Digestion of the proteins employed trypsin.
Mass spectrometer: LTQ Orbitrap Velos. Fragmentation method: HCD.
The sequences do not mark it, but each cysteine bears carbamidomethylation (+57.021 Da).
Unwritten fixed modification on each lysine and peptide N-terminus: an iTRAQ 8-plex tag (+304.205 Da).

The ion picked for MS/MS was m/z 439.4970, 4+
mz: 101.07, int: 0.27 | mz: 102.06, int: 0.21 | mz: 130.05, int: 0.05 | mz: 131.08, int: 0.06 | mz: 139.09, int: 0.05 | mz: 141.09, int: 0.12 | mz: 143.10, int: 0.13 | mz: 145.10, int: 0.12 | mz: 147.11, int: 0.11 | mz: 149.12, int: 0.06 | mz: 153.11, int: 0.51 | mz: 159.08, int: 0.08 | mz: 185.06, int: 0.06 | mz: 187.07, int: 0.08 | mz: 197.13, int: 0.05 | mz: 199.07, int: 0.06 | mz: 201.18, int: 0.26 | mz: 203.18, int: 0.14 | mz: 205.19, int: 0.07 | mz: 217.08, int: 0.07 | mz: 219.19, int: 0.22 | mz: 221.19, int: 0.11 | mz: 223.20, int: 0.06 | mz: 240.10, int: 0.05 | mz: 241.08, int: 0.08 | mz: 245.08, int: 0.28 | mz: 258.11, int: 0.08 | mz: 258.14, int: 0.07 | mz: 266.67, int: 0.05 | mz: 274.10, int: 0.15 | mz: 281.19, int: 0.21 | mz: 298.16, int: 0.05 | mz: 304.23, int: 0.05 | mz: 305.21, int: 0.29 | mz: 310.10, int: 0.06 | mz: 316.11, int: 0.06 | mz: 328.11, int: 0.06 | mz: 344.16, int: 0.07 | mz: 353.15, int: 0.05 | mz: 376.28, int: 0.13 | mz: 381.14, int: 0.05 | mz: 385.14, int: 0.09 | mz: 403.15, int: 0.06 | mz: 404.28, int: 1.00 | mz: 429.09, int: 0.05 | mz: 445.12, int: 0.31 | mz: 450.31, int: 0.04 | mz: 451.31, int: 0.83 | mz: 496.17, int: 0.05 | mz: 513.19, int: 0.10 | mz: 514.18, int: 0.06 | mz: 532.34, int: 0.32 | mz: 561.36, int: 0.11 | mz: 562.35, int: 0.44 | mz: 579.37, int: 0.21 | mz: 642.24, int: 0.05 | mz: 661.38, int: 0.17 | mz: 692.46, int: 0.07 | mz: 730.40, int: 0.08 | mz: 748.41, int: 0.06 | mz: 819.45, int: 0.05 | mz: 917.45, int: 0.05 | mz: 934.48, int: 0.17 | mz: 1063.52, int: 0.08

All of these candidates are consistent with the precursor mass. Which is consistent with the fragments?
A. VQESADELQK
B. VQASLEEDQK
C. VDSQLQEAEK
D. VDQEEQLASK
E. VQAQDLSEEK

A

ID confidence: confident, 99%
Identified fragments: 451.31: y1, 579.37: y2, 692.46: y3, 404.28: b1, 532.34: b2, 661.38: b3, 748.41: b4, 819.45: b5, 934.48: b6, 1063.52: b7, 561.36: y2-H2O, 562.35: y2-NH3, 730.40: b4-H2O, 917.45: b6-NH3, 376.28: a1, 274.10: int(SAD), 316.11: int(ADE), 403.15: int(ESAD), 101.07: imm. Q, 102.06: imm. E, 305.21: whole tag